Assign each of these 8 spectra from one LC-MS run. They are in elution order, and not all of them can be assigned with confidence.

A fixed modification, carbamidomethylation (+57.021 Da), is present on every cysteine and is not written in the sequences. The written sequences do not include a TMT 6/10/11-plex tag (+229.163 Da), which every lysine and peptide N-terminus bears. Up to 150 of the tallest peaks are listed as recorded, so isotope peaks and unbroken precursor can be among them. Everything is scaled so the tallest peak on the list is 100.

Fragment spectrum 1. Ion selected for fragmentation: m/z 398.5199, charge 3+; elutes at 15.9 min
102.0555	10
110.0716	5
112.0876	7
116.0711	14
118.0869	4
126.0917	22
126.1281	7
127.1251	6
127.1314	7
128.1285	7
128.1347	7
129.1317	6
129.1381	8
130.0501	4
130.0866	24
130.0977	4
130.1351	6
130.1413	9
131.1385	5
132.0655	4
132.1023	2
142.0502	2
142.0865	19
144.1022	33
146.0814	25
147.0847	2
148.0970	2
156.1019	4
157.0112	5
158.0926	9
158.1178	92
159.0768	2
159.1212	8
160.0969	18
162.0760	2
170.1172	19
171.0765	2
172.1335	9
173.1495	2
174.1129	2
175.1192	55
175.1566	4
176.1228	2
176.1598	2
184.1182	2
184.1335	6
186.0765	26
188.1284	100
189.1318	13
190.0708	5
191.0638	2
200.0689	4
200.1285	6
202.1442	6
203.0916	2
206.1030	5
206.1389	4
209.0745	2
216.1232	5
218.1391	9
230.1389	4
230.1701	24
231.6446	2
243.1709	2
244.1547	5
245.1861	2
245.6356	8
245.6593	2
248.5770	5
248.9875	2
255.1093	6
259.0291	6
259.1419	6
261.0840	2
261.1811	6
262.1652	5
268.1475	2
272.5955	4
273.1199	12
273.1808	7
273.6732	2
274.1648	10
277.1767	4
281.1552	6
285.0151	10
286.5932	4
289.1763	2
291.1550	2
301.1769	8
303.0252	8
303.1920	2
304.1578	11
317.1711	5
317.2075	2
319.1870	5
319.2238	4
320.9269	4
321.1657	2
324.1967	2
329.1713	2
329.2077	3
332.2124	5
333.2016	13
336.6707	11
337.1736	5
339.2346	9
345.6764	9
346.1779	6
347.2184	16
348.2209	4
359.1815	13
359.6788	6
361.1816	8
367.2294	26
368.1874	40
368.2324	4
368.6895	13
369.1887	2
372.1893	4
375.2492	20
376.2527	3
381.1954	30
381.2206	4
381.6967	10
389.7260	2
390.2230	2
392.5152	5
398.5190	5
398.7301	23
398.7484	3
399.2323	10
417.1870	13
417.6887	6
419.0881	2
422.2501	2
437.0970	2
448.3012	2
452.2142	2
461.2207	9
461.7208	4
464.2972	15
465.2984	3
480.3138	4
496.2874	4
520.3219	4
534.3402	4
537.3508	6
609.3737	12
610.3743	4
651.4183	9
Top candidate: HIAEDADR and a calcium ion in place of two protons (+37.947 Da), position not fixed by the fragments (30%)
Precursor neutral mass: 1192.538 Da
Peaks accounted for:
- imm. H, 110.0716
- imm. R-NH3, 112.0876
- reporter ion, 126.1281
- reporter ion, 127.1251
- reporter ion, 127.1314
- reporter ion, 128.1285
- reporter ion, 128.1347
- reporter ion, 129.1317
- reporter ion, 129.1381
- reporter ion, 130.1351
- reporter ion, 130.1413
- reporter ion, 131.1385
- y1-NH3+, 158.0926
- y1+, 175.1192
- y1+ isotope, 176.1228
- b1++, 184.1182
- tag ion, 230.1701
- y2-NH3+, 273.1199
- a1+, 339.2346
- y3+, 361.1816
- b1+, 367.2294
- b1+ isotope, 368.2324
- prec-H2O+++, 392.5152
- prec+++, 398.5190
- b5++, 417.1870
- b5++ isotope, 417.6887
- b2+, 480.3138

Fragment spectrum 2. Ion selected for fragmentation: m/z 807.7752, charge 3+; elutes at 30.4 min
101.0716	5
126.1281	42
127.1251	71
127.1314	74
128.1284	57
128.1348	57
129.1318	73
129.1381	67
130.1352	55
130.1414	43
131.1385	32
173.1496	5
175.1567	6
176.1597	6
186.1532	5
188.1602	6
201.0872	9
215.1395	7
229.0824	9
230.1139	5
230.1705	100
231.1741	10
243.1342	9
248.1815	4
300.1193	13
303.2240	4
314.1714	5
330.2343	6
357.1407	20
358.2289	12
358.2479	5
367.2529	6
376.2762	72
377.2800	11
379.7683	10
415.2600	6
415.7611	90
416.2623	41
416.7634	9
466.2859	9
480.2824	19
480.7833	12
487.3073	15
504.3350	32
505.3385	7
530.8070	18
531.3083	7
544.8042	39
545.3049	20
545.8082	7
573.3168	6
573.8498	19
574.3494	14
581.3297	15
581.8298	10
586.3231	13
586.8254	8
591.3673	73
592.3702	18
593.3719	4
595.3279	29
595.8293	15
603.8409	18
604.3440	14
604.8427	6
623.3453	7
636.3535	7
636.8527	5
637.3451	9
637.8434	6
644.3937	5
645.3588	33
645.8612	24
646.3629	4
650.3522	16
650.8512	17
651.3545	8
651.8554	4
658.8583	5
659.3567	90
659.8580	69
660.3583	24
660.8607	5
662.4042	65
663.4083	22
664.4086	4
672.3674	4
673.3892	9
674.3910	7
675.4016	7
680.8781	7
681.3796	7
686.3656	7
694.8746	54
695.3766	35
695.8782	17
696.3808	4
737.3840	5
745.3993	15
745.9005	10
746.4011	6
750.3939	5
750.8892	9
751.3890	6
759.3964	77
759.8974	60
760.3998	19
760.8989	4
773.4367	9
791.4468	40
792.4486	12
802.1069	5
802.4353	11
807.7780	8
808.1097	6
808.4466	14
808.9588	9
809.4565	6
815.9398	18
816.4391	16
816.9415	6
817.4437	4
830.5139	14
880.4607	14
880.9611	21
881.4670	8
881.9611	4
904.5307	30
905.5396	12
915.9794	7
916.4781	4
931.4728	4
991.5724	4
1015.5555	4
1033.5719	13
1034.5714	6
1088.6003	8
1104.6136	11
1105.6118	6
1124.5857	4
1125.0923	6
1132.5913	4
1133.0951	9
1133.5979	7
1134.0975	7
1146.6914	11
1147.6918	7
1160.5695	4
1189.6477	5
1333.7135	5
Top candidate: QKDEETQAELEASQK (75%)
Precursor neutral mass: 2420.304 Da
Peaks accounted for:
- imm. Q, 101.0716
- reporter ion, 126.1281
- reporter ion, 127.1251
- reporter ion, 127.1314
- reporter ion, 128.1284
- reporter ion, 128.1348
- reporter ion, 129.1318
- reporter ion, 129.1381
- reporter ion, 130.1352
- reporter ion, 130.1414
- reporter ion, 131.1385
- int AE, 201.0872
- int EL-CO, 215.1395
- int TQ, 230.1139
- tag ion, 230.1705
- tag ion isotope, 231.1741
- int EL, 243.1342
- int AEL, 314.1714
- a1+, 330.2343
- b1+, 358.2289
- b2++, 358.2479
- y1+, 376.2762
- y1+ isotope, 377.2800
- b3++, 415.7611
- b3++ isotope, 416.2623
- b3++ 2nd isotope, 416.7634
- b4++, 480.2824
- b4++ isotope, 480.7833
- y2-NH3+, 487.3073
- y2+, 504.3350
- y2+ isotope, 505.3385
- b5++, 544.8042
- b5++ isotope, 545.3049
- b5++ 2nd isotope, 545.8082
- b6-H2O++, 586.3231
- b6-H2O++ isotope, 586.8254
- y3+, 591.3673
- y3+ isotope, 592.3702
- y3+ 2nd isotope, 593.3719
- b6++, 595.3279
- b6++ isotope, 595.8293
- y4-H2O+, 644.3937
- b7-H2O++, 650.3522
- b7-H2O++ isotope, 650.8512
- b7-H2O++ 2nd isotope, 651.3545
- b7-H2O++ 3rd isotope, 651.8554
- b7++, 659.3567
- b7++ isotope, 659.8580
- b7++ 2nd isotope, 660.3583
- b7++ 3rd isotope, 660.8607
- y4+, 662.4042
- y4+ isotope, 663.4083
- y4+ 2nd isotope, 664.4086
- b8-NH3++, 686.3656
- b8++, 694.8746
- b8++ isotope, 695.3766
- b8++ 2nd isotope, 695.8782
- b8++ 3rd isotope, 696.3808
- b9-H2O++, 750.3939
- b9-NH3++, 750.8892
- b9-NH3++ isotope, 751.3890
- b9++, 759.3964
- b9++ isotope, 759.8974
- b9++ 2nd isotope, 760.3998
- b9++ 3rd isotope, 760.8989
- y5-H2O+, 773.4367
- y5+, 791.4468
- y5+ isotope, 792.4486
- prec-NH3+++, 802.1069
- prec-NH3+++ isotope, 802.4353
- prec+++, 807.7780
- prec+++ isotope, 808.1097
- prec+++ 2nd isotope, 808.4466
- b10++, 815.9398
- b10++ isotope, 816.4391
- b10++ 2nd isotope, 816.9415
- b10++ 3rd isotope, 817.4437
- b3+, 830.5139
- b11++, 880.4607
- b11++ isotope, 880.9611
- b11++ 2nd isotope, 881.4670
- b11++ 3rd isotope, 881.9611
- y6+, 904.5307
- y6+ isotope, 905.5396
- b12++, 915.9794
- b12++ isotope, 916.4781
- y7-H2O+, 1015.5555
- y7+, 1033.5719
- y7+ isotope, 1034.5714
- b5+, 1088.6003
- y8+, 1104.6136
- y8+ isotope, 1105.6118
- b6+, 1189.6477
- y10+, 1333.7135

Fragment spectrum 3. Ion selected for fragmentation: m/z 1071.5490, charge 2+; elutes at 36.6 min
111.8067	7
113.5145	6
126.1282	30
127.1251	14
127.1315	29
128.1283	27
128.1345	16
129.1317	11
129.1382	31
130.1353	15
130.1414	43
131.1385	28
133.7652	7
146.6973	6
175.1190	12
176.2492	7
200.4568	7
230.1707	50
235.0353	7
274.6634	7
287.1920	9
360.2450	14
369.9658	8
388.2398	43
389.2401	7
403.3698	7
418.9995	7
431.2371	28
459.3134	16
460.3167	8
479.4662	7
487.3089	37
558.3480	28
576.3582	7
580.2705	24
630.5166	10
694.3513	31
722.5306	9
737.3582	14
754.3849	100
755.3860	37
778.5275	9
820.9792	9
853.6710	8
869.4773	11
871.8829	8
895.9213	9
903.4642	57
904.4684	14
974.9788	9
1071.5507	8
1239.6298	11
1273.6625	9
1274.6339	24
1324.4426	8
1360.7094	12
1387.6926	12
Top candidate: GTVATEDFSHLPPEQQR via the M+1 peak (99%)
Chemical formula: C90[13C]4H146N25[15N]O31
Calculated mass: 2140.0752 Da
Intensity explained: 78%
From protein: Cdc42-interacting protein 4 (Trip10, Q8CJ53)
Protein positions: 384-400
Species: Mus musculus
Precursor neutral mass: 2141.083 Da (M+1 peak)
Peaks accounted for:
- reporter ion, 126.1282
- reporter ion, 127.1251
- reporter ion, 127.1315
- reporter ion, 128.1283
- reporter ion, 128.1345
- reporter ion, 129.1317
- reporter ion, 129.1382
- reporter ion, 130.1353
- reporter ion, 130.1414
- reporter ion, 131.1385
- y1+, 175.1190
- tag ion, 230.1707
- b1+, 287.1920
- a2+, 360.2450
- b2+, 388.2398
- b2+ isotope, 389.2401
- y3+, 431.2371
- a3+, 459.3134
- a3+ isotope, 460.3167
- b3+, 487.3089
- b4+, 558.3480
- int PPEQQ, 580.2705
- b11++, 694.3513
- y6-NH3+, 737.3582
- y6+, 754.3849
- y6+ isotope, 755.3860
- b7+, 903.4642
- b7+ isotope, 904.4684
- b16-H2O++, 974.9788
- b10+, 1274.6339

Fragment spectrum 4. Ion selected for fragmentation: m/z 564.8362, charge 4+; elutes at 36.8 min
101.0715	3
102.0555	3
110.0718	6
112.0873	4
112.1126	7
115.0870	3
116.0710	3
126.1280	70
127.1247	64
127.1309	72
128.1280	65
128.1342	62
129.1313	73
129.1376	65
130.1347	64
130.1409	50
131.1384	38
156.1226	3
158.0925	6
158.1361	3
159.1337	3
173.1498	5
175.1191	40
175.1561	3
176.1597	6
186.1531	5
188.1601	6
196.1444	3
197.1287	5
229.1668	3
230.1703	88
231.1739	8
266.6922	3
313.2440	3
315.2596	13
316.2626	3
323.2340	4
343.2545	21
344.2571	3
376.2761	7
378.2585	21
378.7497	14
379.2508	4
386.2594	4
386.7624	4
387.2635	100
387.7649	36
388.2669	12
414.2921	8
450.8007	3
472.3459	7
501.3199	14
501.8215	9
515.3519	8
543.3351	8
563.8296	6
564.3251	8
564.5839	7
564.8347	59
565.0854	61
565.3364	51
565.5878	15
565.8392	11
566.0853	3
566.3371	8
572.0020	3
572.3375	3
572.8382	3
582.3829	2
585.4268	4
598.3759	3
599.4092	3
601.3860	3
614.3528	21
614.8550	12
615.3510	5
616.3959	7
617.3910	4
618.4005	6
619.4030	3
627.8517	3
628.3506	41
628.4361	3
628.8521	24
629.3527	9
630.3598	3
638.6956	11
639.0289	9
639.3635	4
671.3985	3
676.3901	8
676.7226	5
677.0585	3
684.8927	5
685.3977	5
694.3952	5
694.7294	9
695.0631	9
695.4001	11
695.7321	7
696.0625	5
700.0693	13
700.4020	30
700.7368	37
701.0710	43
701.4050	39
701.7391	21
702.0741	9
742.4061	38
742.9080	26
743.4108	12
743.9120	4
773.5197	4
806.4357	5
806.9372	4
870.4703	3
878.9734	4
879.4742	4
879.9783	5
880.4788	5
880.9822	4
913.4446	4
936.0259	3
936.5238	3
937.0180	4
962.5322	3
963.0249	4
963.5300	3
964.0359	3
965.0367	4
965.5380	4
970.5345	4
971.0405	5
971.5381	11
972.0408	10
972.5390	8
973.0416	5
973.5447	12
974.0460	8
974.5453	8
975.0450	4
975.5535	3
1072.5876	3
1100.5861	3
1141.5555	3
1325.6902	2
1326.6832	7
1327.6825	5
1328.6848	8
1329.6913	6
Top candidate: IAEKD(-18.01)EEIDQLKR (70%) / IAEKDEE(-18.01)IDQLKR (10%) / IAEKDE(-18.01)EIDQLKR (10%)
The site of the modification is ambiguous.
Precursor neutral mass: 2255.316 Da
Peaks accounted for, taking the likeliest candidate:
- imm. Q, 101.0715
- imm. E, 102.0555
- imm. R-NH3, 112.0873
- reporter ion, 126.1280
- reporter ion, 127.1247
- reporter ion, 127.1309
- reporter ion, 128.1280
- reporter ion, 128.1342
- reporter ion, 129.1313
- reporter ion, 129.1376
- reporter ion, 130.1347
- reporter ion, 130.1409
- reporter ion, 131.1384
- y1-NH3+, 158.0925
- y1+, 175.1191
- tag ion, 230.1703
- tag ion isotope, 231.1739
- y2++, 266.6922
- a1+, 315.2596
- a1+ isotope, 316.2626
- y3++, 323.2340
- b1+, 343.2545
- b1+ isotope, 344.2571
- y4-NH3++, 378.7497
- y4-NH3++ isotope, 379.2508
- y4++, 387.2635
- y4++ isotope, 387.7649
- y4++ 2nd isotope, 388.2669
- b2+, 414.2921
- b4++, 450.8007
- y6++, 501.3199
- y6++ isotope, 501.8215
- y2-NH3+, 515.3519
- b3+, 543.3351
- prec++++, 564.8347
- prec++++ isotope, 565.0854
- prec++++ 2nd isotope, 565.3364
- prec++++ 3rd isotope, 565.5878
- y10+++, 572.0020
- y10+++ isotope, 572.3375
- int QLK, 599.4092
- b7++, 628.3506
- y3-NH3+, 628.4361
- b7++ isotope, 628.8521
- b7++ 2nd isotope, 629.3527
- y12+++, 638.6956
- y12+++ isotope, 639.0289
- y12+++ 2nd isotope, 639.3635
- b8++, 684.8927
- b8++ isotope, 685.3977
- b9++, 742.4061
- b9++ isotope, 742.9080
- b9++ 2nd isotope, 743.4108
- b9++ 3rd isotope, 743.9120
- y4+, 773.5197
- b10++, 806.4357
- b10++ isotope, 806.9372

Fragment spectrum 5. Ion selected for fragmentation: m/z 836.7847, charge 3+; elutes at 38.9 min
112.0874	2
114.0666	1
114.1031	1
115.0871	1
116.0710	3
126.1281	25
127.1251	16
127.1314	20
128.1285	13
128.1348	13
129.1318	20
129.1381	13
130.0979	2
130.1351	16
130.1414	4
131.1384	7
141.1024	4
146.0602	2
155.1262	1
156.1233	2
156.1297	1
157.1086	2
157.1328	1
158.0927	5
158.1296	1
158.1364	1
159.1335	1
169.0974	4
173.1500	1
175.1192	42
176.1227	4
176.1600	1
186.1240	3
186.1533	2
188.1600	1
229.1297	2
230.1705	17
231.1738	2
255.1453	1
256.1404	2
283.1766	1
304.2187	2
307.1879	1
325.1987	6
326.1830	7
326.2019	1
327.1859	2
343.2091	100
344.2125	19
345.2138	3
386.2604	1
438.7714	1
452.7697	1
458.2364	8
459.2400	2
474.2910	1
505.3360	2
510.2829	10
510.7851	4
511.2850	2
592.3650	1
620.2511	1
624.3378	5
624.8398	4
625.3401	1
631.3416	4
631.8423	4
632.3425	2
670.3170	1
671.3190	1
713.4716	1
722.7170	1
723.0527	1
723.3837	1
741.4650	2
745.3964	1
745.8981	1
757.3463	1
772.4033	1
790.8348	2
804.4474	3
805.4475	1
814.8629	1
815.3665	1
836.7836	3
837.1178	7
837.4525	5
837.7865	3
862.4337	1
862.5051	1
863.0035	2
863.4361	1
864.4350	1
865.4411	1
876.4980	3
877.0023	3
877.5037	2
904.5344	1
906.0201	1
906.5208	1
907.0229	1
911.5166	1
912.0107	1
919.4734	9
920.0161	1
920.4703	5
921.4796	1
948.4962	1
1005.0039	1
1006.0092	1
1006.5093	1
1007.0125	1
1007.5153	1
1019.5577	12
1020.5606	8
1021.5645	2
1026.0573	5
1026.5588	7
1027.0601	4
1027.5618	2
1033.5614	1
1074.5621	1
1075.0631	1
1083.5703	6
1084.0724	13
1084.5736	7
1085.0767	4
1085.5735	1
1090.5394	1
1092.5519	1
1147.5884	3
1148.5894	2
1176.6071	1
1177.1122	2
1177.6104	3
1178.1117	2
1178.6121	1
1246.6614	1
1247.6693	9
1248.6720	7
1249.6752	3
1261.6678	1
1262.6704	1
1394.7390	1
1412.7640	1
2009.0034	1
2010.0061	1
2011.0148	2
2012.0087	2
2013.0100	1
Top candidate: N(-17.03)GKYDLDFKSPDDPAR (70%)
Precursor neutral mass: 2507.332 Da
Peaks accounted for:
- imm. R-NH3, 112.0874
- reporter ion, 126.1281
- reporter ion, 127.1251
- reporter ion, 127.1314
- reporter ion, 128.1285
- reporter ion, 128.1348
- reporter ion, 129.1318
- reporter ion, 129.1381
- reporter ion, 130.1351
- reporter ion, 130.1414
- reporter ion, 131.1384
- int PA-CO, 141.1024
- y1-H2O+, 157.1086
- y1-NH3+, 158.0927
- int PA, 169.0974
- y1+, 175.1192
- y1+ isotope, 176.1227
- y2-NH3+, 229.1297
- tag ion, 230.1705
- tag ion isotope, 231.1738
- y3-H2O+, 325.1987
- y3-NH3+, 326.1830
- y3-H2O+ isotope, 326.2019
- y3-NH3+ isotope, 327.1859
- y3+, 343.2091
- y3+ isotope, 344.2125
- y3+ 2nd isotope, 345.2138
- b4++, 452.7697
- y4+, 458.2364
- y4+ isotope, 459.2400
- int FK, 505.3360
- b5++, 510.2829
- b5++ isotope, 510.7851
- b5++ 2nd isotope, 511.2850
- int FKS, 592.3650
- b7++, 624.3378
- b7++ isotope, 624.8398
- b7++ 2nd isotope, 625.3401
- y9++, 631.3416
- y9++ isotope, 631.8423
- y9++ 2nd isotope, 632.3425
- y6+, 670.3170
- y6+ isotope, 671.3190
- a3+, 713.4716
- b3+, 741.4650
- y11++, 745.3964
- y11++ isotope, 745.8981
- y7+, 757.3463
- prec+++, 836.7836
- prec+++ isotope, 837.1178
- prec+++ 2nd isotope, 837.4525
- prec+++ 3rd isotope, 837.7865
- b9++, 876.4980
- b9++ isotope, 877.0023
- b9++ 2nd isotope, 877.5037
- b4+, 904.5344
- b10++, 920.0161
- b5+, 1019.5577
- b5+ isotope, 1020.5606
- b5+ 2nd isotope, 1021.5645
- b12++, 1026.0573
- b12++ isotope, 1026.5588
- b12++ 2nd isotope, 1027.0601
- b12++ 3rd isotope, 1027.5618
- b13-H2O++, 1074.5621
- b13-H2O++ isotope, 1075.0631
- b13++, 1083.5703
- b13++ isotope, 1084.0724
- b13++ 2nd isotope, 1084.5736
- b13++ 3rd isotope, 1085.0767
- b7+, 1247.6693
- b7+ isotope, 1248.6720
- b7+ 2nd isotope, 1249.6752
- y9+, 1261.6678
- y9+ isotope, 1262.6704
- b8+, 1394.7390

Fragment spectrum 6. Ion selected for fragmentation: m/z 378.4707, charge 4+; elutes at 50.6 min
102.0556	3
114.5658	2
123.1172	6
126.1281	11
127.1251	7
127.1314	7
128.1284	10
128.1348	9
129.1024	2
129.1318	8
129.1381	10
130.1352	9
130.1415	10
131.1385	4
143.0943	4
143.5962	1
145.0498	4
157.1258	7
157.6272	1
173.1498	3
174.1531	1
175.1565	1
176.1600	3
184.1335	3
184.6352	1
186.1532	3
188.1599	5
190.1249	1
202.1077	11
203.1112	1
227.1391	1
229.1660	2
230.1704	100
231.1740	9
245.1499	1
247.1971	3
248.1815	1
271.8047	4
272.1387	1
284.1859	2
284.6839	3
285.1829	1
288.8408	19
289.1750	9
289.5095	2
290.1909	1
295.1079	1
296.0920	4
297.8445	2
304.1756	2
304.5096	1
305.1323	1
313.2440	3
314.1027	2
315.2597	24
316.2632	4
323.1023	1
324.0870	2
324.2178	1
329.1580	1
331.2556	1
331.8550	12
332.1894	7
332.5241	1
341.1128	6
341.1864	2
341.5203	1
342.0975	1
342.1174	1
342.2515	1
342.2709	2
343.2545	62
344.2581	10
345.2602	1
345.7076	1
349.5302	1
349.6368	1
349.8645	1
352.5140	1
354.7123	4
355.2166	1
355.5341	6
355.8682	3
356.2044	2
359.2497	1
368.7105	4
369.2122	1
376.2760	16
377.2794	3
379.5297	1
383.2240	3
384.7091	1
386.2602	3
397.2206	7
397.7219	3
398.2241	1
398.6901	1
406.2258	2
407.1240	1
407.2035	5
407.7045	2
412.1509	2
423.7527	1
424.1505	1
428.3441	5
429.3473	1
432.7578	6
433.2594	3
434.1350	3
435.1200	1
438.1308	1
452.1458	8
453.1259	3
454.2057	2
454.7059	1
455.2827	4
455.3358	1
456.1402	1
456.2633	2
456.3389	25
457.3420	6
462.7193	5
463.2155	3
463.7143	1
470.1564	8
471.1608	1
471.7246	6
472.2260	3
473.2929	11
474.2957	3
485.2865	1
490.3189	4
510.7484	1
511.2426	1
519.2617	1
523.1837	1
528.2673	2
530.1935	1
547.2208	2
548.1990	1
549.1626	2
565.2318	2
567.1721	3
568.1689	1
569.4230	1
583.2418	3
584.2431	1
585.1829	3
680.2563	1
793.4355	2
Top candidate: LLLEGVENK, carrying a calcium ion in place of two protons (+37.947 Da) at an undetermined site (90%)
From protein: Long-chain-fatty-acid--CoA ligase 1 (Acsl1, P41216)
Protein positions: 209-217
Species: Mus musculus
Precursor neutral mass: 1509.854 Da
Peaks accounted for:
- imm. E, 102.0556
- reporter ion, 126.1281
- reporter ion, 127.1251
- reporter ion, 127.1314
- reporter ion, 128.1284
- reporter ion, 128.1348
- reporter ion, 129.1318
- reporter ion, 129.1381
- reporter ion, 130.1352
- reporter ion, 130.1415
- reporter ion, 131.1385
- tag ion, 230.1704
- tag ion isotope, 231.1740
- a1+, 315.2597
- a1+ isotope, 316.2632
- int E(+37.95)GV, 324.0870
- b1+, 343.2545
- b1+ isotope, 344.2581
- b1+ 2nd isotope, 345.2602
- y1-NH3+, 359.2497
- y1+, 376.2760
- y1+ isotope, 377.2794
- a2+, 428.3441
- a2+ isotope, 429.3473
- b2+, 456.3389
- b2+ isotope, 457.3420
- y6-H2O++, 462.7193
- y6++, 471.7246
- y6++ isotope, 472.2260
- y2-NH3+, 473.2929
- y2-NH3+ isotope, 474.2957
- y2+, 490.3189
- y7-H2O++, 519.2617
- y7++, 528.2673
- b3+, 569.4230
- b5+, 793.4355

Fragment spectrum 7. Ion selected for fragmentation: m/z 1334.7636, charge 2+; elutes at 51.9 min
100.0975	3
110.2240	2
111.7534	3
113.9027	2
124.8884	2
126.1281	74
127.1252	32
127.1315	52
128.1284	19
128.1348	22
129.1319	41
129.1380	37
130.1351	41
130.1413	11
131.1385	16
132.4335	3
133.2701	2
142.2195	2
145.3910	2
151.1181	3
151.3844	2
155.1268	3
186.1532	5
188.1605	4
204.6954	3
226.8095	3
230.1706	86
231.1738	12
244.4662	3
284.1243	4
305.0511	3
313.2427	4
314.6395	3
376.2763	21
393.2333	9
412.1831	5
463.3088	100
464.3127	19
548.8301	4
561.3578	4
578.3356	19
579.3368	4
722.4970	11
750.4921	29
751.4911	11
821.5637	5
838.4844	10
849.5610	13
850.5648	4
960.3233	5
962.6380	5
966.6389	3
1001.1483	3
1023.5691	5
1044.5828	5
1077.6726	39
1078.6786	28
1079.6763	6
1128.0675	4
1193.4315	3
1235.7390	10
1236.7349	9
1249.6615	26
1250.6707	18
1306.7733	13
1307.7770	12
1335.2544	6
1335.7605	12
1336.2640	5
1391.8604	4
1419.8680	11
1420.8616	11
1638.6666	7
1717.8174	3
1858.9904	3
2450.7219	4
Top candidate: YKVLN(+0.98)ASAIPEGQFIDSK (99%)
Chemical formula: C114[13C]12H201N24[15N]3O35
Calculated mass: 2667.5092 Da
Precursor error: +1.3 ppm
Intensity explained: 87%
Precursor neutral mass: 2667.513 Da
Peaks accounted for:
- reporter ion, 126.1281
- reporter ion, 127.1252
- reporter ion, 127.1315
- reporter ion, 128.1284
- reporter ion, 128.1348
- reporter ion, 129.1319
- reporter ion, 129.1380
- reporter ion, 130.1351
- reporter ion, 130.1413
- reporter ion, 131.1385
- tag ion, 230.1706
- tag ion isotope, 231.1738
- int PEG, 284.1243
- y1+, 376.2763
- b1+, 393.2333
- int PEGQ, 412.1831
- y2+, 463.3088
- y2+ isotope, 464.3127
- y3+, 578.3356
- y3+ isotope, 579.3368
- a2+, 722.4970
- b2+, 750.4921
- b2+ isotope, 751.4911
- a3+, 821.5637
- y5+, 838.4844
- b3+, 849.5610
- b3+ isotope, 850.5648
- b4+, 962.6380
- y7+, 1023.5691
- b5+, 1077.6726
- b5+ isotope, 1078.6786
- b5+ 2nd isotope, 1079.6763
- b7+, 1235.7390
- b7+ isotope, 1236.7349
- y9+, 1249.6615
- y9+ isotope, 1250.6707
- b8+, 1306.7733
- b8+ isotope, 1307.7770
- a9+, 1391.8604
- b9+, 1419.8680
- b9+ isotope, 1420.8616

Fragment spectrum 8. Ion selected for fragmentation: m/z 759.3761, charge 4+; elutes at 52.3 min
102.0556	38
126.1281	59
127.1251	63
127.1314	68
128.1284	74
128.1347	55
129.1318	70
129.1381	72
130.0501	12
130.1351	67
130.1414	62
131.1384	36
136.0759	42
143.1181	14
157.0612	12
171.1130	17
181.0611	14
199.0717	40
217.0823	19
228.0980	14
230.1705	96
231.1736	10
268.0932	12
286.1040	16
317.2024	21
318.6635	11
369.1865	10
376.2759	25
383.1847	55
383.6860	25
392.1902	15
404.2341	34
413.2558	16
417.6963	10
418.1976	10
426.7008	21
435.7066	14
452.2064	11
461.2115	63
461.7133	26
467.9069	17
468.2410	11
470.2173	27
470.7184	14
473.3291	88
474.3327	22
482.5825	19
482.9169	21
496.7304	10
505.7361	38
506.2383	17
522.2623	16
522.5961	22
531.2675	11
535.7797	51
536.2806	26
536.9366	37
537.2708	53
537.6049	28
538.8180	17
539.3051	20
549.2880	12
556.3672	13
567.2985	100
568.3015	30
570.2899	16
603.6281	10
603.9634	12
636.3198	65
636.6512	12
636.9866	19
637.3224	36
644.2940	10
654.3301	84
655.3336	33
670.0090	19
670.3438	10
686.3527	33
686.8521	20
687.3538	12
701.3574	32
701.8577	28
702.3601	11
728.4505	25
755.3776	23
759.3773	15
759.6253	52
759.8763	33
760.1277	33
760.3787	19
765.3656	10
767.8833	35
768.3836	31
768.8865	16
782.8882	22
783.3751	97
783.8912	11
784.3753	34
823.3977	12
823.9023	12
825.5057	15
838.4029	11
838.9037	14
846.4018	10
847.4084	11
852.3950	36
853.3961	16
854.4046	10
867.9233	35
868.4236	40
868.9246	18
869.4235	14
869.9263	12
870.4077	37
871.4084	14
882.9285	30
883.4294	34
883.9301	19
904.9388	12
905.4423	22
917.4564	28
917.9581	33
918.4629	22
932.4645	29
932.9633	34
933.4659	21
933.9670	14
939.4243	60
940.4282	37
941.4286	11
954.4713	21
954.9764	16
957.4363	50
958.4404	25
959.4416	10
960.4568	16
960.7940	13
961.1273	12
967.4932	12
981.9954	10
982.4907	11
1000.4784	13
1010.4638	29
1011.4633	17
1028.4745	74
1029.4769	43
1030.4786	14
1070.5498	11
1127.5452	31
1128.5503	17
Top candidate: SSYSESSAVVAEYPFSPPGPPGTPK with a calcium ion in place of two protons (+37.947 Da) (unlocalised) (90%)
From protein: Titin (Ttn, A2ASS6)
Protein positions: 27359-27383
Species: Mus musculus
Precursor neutral mass: 3033.475 Da
Peaks accounted for:
- imm. E, 102.0556
- reporter ion, 126.1281
- reporter ion, 127.1251
- reporter ion, 127.1314
- reporter ion, 128.1284
- reporter ion, 128.1347
- reporter ion, 129.1318
- reporter ion, 129.1381
- reporter ion, 130.1351
- reporter ion, 130.1414
- reporter ion, 131.1384
- imm. Y, 136.0759
- int AV-CO, 143.1181
- int AV, 171.1130
- int SE-H2O, 199.0717
- int SE, 217.0823
- tag ion, 230.1705
- tag ion isotope, 231.1736
- b1+, 317.2024
- y1+, 376.2759
- b2+, 404.2341
- y6++, 413.2558
- y2+, 473.3291
- y2+ isotope, 474.3327
- y9++, 538.8180
- a3+, 539.3051
- b3-H2O+, 549.2880
- y3-H2O+, 556.3672
- b3+, 567.2985
- b3+ isotope, 568.3015
- b4-H2O+, 636.3198
- b4-H2O+ isotope, 637.3224
- b4+, 654.3301
- b4+ isotope, 655.3336
- y5+, 728.4505
- a5+, 755.3776
- prec++++, 759.3773
- prec++++ isotope, 759.6253
- prec++++ 2nd isotope, 759.8763
- prec++++ 3rd isotope, 760.1277
- b5-H2O+, 765.3656
- b5+, 783.3751
- b5+ isotope, 784.3753
- y6+, 825.5057
- b6-H2O+, 852.3950
- b6-H2O+ isotope, 853.3961
- b6-H2O+ 2nd isotope, 854.4046
- b6+, 870.4077
- b6+ isotope, 871.4084
- y15++, 904.9388
- y15++ isotope, 905.4423
- b7-H2O+, 939.4243
- b7-H2O+ isotope, 940.4282
- b7-H2O+ 2nd isotope, 941.4286
- y16++, 954.4713
- y16++ isotope, 954.9764
- b7+, 957.4363
- b7+ isotope, 958.4404
- b7+ 2nd isotope, 959.4416
- a8+, 1000.4784
- b8-H2O+, 1010.4638
- b8-H2O+ isotope, 1011.4633
- b8+, 1028.4745
- b8+ isotope, 1029.4769
- b8+ 2nd isotope, 1030.4786
- b9+, 1127.5452
- b9+ isotope, 1128.5503

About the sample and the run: Source species: Mus musculus. The sample: strain: C57BL/6 background; material: tibialis anterior muscle; health: mixed: healthy and Duchenne muscular dystrophy models; time: 16 weeks of age; multiplexed genotypes: wild type, mdx, mdx52 (3 mice each); fraction: IEF fraction 53. Cleaved with trypsin. Spectra were acquired by HCD fragmentation; the instrument was Q Exactive.